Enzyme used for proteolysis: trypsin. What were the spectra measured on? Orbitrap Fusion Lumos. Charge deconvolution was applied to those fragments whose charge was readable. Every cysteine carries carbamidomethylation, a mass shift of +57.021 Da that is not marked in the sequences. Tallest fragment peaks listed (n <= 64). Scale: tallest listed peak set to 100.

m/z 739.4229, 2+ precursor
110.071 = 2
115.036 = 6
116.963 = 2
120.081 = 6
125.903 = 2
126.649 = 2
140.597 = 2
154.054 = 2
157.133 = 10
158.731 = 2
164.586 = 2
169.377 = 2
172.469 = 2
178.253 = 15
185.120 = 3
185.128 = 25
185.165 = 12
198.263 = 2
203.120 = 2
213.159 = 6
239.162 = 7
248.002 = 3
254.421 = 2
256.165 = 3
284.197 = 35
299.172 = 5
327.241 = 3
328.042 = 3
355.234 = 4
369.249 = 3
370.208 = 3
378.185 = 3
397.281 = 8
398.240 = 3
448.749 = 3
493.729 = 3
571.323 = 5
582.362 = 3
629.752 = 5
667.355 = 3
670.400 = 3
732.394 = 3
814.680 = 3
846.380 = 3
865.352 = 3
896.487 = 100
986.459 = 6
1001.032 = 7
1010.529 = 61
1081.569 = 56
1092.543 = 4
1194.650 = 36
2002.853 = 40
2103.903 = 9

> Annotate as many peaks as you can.
y(4) 571.323, y(7) 896.487, y(7)^2+ 448.749, y(8) 1010.529, y(9) 1081.569, y(10) 1194.650, b(2) 185.128, b(3) 284.197, b(4) 397.281, b(6) 582.362, a(2) 157.133, LV-CO internal 185.165, LV internal 213.159, LAN internal 299.172, VLAN internal 398.240

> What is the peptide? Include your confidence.
1. ALVLANPEVSLWR[+10.0083] (near certain)